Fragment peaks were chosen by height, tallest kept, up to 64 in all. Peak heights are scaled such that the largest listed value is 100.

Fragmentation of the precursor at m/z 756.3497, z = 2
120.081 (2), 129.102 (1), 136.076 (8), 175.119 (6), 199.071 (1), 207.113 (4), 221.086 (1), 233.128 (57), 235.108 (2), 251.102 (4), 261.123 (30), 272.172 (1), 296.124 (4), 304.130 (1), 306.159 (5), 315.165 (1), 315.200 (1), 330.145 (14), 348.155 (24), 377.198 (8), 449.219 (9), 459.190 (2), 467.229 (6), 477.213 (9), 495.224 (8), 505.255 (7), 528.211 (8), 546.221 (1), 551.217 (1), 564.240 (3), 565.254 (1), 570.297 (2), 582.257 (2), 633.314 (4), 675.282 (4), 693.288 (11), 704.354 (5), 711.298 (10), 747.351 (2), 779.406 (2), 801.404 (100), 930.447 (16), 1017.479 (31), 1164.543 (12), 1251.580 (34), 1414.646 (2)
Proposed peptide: PYSFSEPAQQAMR
Reliability: 99%
Could also be: none
Mods: none
Calculated monoisotopic mass: 1510.6875 Da
Cleavages seen: 12 of 12
Species: Homo sapiens
Order not shown by the fragments: none
Peak labels: Imm-F (120.081) | Imm-Y (136.076) | y1 (175.119) | int. SF-28 (207.113) | a2 (233.128) | int. SF (235.108) | int. YS (251.102) | b2 (261.123) | y2 (306.159) | b3-18 (330.145) | b3 (348.155) | y3 (377.198) | a4 (467.229) | b4-18 (477.213) | b4 (495.224) | y4 (505.255) | b5-18 (564.240) | b5 (582.257) | y5 (633.314) | b6-18 (693.288) | y6 (704.354) | b6 (711.298) | parent-18(2+) (747.351) | y7 (801.404) | y8 (930.447) | y9 (1017.479) | y10 (1164.543) | y11 (1251.580) | y12 (1414.646)

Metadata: Taxon: Homo sapiens. Fragmentation: HCD.